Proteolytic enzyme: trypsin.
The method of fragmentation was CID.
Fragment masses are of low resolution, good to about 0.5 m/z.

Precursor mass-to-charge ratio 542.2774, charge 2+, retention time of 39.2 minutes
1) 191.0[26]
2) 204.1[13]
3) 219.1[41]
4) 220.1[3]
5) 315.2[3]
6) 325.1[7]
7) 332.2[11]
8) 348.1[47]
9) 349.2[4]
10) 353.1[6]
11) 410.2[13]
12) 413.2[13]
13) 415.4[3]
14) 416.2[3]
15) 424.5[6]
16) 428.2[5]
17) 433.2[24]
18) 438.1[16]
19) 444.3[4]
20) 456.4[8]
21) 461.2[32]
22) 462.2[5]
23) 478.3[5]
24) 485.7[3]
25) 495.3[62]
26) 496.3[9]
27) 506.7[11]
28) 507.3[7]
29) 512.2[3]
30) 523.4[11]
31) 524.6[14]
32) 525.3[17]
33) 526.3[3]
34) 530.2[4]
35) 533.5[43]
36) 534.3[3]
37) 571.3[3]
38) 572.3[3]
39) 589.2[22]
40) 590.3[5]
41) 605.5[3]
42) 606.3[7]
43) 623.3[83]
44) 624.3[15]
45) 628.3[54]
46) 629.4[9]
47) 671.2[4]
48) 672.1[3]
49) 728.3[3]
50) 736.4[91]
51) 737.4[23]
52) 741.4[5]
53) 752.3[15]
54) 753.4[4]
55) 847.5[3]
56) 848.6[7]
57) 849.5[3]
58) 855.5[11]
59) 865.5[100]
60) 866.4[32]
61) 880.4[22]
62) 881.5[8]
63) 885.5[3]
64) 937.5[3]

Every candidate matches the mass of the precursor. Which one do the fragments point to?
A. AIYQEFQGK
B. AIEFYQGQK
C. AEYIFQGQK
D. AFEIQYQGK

Choice D (AFEIQYQGK).

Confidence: 99%
Peaks accounted for: 191.0 = a2 | 204.1 = y2 | 219.1 = b2 | 315.2 = y3-NH3 | 332.2 = y3 | 348.1 = b3 | 433.2 = y7++ or a4 | 461.2 = b4 | 462.2 = b4 M+1 | 495.3 = y4 | 496.3 = y4 M+1 | 506.7 = y8++ | 533.5 = p-H2O++ | 571.3 = b5-H2O | 572.3 = b5-NH3 | 589.2 = b5 | 590.3 = b5 M+1 | 606.3 = y5-NH3 | 623.3 = y5 | 624.3 = y5 M+1 | 736.4 = y6 | 737.4 = y6 M+1 | 752.3 = b6 | 753.4 = b6 M+1 | 865.5 = y7 | 866.4 = y7 M+1 | 880.4 = b7 | 881.5 = b7 M+1 | 937.5 = b8